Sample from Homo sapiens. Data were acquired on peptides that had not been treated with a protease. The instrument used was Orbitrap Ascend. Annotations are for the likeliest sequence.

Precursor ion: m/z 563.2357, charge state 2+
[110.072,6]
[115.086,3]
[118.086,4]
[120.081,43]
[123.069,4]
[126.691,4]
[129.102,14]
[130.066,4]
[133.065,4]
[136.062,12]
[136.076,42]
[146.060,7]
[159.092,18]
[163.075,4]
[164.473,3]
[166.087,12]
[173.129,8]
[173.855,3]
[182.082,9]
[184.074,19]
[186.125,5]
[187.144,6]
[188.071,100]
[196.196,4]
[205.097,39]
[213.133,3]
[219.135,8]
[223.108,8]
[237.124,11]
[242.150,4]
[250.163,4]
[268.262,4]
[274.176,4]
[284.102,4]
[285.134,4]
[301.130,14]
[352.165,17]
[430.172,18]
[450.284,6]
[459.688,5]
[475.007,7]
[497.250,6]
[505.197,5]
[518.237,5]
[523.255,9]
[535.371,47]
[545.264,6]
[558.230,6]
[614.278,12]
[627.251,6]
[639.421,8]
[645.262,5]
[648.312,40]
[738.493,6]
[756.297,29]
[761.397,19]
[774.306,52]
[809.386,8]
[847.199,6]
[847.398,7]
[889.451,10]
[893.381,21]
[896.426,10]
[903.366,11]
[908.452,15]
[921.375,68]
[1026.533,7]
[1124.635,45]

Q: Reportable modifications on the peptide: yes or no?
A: Negative.

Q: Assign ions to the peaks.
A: y1 at 205.097, y2 at 352.165, b2 at 301.130, b3 at 430.172, b5 at 558.230, b6 at 645.262, b7 at 774.306, b8 at 921.375, b6-18 at 627.251, b7-18 at 756.297, b8-18 at 903.366, a8 at 893.381, immonium H at 110.072, immonium F at 120.081, immonium Y at 136.076, immonium W at 159.092

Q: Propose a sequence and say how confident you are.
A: {"YHEAGSEFW": "confident"}

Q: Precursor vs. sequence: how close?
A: Error +0.5 ppm vs. calculated m/z 563.2354.

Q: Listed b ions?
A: b2, b3, b5, b6, b7 and b8.

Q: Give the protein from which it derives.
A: IgGFc-binding protein (FCGBP, Q9Y6R7), residues 2015 to 2023.